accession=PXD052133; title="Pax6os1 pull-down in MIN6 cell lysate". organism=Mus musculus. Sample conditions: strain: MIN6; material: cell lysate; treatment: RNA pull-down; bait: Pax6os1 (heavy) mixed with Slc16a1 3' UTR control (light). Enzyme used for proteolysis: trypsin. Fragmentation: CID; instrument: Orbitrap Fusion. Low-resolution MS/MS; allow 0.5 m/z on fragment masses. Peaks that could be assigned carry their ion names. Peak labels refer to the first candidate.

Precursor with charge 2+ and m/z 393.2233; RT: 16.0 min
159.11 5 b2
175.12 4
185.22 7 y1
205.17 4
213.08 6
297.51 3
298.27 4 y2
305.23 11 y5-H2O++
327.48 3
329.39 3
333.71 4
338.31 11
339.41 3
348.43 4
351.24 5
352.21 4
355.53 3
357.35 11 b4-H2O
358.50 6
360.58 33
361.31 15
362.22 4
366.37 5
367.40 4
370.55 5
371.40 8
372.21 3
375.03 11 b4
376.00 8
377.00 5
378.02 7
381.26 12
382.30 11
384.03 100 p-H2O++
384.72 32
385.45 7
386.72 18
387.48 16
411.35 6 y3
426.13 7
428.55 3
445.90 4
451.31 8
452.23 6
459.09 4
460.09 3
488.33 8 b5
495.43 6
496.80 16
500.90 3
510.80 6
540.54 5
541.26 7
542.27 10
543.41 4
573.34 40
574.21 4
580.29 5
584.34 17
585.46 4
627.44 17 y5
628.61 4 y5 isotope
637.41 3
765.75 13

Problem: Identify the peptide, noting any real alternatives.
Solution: TGSEIIR[Label:13C(6)15N(4)]
Confidence: 98%

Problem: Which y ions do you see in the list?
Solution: y1, y2, y3 and y5.